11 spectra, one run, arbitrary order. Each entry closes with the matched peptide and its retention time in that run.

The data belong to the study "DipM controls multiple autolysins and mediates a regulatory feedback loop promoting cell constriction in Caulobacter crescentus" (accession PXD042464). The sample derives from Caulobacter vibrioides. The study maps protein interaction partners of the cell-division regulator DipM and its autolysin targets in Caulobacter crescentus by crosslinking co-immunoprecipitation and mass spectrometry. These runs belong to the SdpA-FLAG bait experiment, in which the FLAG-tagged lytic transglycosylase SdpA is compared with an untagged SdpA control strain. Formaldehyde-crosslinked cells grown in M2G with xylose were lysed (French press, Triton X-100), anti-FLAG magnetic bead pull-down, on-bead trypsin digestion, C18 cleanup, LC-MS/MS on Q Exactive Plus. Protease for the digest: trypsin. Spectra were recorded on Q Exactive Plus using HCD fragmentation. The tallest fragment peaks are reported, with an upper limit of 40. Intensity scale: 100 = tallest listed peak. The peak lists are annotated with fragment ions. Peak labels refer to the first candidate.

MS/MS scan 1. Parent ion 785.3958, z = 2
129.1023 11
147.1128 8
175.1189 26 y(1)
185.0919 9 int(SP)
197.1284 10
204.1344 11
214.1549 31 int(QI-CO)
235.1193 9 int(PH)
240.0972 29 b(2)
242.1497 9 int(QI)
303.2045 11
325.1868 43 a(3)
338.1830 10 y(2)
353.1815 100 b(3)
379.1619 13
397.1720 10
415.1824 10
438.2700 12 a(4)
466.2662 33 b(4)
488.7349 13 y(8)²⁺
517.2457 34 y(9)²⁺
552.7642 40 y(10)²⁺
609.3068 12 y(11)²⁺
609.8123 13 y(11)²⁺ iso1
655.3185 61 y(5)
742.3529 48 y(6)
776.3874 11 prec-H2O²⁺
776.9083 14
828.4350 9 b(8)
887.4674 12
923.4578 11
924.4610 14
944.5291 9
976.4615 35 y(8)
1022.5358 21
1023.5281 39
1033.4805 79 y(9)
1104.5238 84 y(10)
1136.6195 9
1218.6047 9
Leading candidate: [-17.0265]-QQIIAGPHSPGYYR
Conf.: 0.99
RT: 32.5 min

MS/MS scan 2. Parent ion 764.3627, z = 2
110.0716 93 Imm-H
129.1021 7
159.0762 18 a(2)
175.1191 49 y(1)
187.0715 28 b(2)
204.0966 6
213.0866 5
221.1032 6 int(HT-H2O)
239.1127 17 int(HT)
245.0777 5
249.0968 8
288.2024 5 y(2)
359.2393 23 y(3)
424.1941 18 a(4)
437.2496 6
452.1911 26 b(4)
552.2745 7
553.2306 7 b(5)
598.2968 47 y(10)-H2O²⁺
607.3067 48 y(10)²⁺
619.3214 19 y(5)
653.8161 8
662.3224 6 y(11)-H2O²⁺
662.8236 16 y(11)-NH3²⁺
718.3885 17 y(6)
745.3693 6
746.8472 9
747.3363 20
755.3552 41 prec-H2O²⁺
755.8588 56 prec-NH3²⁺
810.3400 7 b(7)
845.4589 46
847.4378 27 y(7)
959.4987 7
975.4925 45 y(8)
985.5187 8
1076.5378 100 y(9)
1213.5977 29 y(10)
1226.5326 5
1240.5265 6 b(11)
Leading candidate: DAQHTQEVMEALR
Conf.: 0.99
RT: 28.5 min

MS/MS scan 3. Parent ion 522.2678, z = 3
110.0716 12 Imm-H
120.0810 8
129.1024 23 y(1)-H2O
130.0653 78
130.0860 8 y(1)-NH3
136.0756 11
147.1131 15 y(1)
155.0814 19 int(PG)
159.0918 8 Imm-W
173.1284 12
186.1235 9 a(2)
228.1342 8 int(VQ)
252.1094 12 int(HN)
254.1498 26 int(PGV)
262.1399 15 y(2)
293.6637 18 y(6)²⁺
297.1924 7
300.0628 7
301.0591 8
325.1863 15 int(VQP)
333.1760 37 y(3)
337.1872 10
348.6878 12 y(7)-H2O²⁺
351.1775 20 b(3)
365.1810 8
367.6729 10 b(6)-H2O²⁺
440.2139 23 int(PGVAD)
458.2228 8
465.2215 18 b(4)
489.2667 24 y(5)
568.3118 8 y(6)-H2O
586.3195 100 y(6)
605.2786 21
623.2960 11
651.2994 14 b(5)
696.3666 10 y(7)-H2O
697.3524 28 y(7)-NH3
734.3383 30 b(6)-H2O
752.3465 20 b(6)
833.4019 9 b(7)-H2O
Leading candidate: NVHNWTVQPGVADK
Conf.: 0.99
RT: 22.1 min

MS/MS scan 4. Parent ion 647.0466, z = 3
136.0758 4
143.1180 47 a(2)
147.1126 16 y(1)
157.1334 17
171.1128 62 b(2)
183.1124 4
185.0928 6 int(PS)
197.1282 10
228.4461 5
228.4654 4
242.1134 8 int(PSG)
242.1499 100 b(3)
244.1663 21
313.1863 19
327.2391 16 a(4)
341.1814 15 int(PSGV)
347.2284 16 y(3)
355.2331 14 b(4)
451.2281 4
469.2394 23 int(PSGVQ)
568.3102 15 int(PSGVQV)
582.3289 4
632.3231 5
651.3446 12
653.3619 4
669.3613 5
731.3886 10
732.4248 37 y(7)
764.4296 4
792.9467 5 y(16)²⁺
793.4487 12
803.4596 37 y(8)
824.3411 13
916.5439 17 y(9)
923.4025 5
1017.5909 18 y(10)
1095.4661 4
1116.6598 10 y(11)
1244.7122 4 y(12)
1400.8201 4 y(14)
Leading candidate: AVAIPSGVQVTLAGQTVTVK
Conf.: 0.99
RT: 54.0 min

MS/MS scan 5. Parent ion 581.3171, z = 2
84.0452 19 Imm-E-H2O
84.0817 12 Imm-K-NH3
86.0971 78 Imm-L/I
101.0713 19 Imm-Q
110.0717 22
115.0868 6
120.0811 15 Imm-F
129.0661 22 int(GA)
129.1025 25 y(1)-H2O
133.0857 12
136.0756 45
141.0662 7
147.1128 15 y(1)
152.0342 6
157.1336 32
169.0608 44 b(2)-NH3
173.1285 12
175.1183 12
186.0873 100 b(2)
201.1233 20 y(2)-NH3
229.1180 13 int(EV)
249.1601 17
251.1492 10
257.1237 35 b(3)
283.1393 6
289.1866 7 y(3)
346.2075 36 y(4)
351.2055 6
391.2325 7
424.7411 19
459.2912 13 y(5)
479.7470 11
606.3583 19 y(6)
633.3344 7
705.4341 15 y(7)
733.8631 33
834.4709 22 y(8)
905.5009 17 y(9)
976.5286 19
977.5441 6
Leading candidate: GQAAEVFIGAAK
Conf.: 0.99
RT: 31.3 min

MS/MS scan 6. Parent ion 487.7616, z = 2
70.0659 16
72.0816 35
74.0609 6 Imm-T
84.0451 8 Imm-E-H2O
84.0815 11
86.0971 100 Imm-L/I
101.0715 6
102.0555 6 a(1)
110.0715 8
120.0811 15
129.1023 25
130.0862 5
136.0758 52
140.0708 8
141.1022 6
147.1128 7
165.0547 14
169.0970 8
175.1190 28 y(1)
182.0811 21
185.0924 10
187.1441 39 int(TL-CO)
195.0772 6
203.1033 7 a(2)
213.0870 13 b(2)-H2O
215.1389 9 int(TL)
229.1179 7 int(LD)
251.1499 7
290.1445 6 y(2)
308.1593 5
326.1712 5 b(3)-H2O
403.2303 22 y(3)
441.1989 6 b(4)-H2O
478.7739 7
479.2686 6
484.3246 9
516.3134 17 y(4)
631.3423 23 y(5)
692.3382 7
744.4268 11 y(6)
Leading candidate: ETLDIIDR
Conf.: 0.99
RT: 32.4 min

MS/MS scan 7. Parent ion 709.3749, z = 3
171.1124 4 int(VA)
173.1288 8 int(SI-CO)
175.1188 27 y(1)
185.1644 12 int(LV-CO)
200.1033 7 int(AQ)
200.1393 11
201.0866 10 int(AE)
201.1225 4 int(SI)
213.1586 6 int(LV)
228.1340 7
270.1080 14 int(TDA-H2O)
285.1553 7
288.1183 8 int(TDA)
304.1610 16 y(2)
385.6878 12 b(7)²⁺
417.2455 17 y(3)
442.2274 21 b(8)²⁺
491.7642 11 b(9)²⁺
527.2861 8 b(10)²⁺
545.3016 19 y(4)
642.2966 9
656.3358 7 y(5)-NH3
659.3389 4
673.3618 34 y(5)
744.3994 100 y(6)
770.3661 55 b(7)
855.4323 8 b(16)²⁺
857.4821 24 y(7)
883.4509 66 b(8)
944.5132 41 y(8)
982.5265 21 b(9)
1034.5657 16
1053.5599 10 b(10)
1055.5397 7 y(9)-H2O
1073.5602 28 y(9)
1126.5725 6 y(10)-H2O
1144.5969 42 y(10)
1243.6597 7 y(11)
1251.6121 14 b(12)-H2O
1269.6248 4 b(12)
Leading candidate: KPETDAQLVAESIAQQLER
Conf.: 0.99
RT: 59.4 min

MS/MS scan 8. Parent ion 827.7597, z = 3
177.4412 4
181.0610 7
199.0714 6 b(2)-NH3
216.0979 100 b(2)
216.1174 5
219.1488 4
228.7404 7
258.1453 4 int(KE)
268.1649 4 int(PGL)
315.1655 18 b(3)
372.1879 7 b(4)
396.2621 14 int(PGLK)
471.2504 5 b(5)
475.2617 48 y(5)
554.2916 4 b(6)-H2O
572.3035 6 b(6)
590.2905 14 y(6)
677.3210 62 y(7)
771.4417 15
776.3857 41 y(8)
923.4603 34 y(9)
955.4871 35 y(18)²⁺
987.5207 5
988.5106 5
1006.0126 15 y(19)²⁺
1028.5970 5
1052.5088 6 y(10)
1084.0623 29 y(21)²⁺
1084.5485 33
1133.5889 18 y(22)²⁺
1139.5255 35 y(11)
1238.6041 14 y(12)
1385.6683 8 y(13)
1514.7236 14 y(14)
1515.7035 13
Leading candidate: SQVGVTPGLKEFVSEFVSDAATGR
Conf.: 0.99
RT: 71.1 min

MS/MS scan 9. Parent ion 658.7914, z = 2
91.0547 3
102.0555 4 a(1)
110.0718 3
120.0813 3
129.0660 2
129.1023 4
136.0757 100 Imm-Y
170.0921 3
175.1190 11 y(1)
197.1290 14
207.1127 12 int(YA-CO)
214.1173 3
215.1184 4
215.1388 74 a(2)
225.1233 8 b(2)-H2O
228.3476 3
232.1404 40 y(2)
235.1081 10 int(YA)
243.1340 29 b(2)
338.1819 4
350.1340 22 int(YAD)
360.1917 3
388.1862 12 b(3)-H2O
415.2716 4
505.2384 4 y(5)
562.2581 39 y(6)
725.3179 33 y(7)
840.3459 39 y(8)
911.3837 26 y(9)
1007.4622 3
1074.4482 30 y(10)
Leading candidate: EIYADYGSADGR
Conf.: 0.99
RT: 20.6 min

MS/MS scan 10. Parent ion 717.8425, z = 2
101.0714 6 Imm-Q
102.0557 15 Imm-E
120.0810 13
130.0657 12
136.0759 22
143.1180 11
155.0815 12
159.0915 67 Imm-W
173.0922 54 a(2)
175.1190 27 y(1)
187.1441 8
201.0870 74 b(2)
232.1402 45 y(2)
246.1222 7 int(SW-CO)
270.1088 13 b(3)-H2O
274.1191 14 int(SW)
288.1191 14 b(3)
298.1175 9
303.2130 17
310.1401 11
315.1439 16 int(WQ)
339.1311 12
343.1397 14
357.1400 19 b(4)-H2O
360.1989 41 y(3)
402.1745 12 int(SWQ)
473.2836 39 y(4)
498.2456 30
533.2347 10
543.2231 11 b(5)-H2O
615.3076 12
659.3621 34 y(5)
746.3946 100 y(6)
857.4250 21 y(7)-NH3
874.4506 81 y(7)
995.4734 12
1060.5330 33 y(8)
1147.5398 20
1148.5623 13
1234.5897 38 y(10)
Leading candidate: AESSWQSWIQGR
Conf.: 0.99
RT: 47.2 min

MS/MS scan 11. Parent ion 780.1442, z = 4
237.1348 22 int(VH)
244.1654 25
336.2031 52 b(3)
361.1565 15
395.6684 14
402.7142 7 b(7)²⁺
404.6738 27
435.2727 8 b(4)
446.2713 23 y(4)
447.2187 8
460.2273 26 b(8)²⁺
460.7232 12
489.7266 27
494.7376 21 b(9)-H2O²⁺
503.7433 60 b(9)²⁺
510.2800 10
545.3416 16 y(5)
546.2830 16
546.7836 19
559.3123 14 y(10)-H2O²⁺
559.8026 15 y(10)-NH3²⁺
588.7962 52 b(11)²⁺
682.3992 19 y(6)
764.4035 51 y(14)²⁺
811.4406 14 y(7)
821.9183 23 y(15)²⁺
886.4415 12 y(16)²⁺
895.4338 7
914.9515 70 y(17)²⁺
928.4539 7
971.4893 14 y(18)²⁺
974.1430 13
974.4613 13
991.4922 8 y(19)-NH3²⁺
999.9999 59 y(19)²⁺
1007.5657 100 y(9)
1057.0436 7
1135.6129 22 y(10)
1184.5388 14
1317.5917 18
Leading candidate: VVHVMTHDSIGLGEDGPTHQPVEHVASLR
Conf.: 0.99
RT: 30.4 min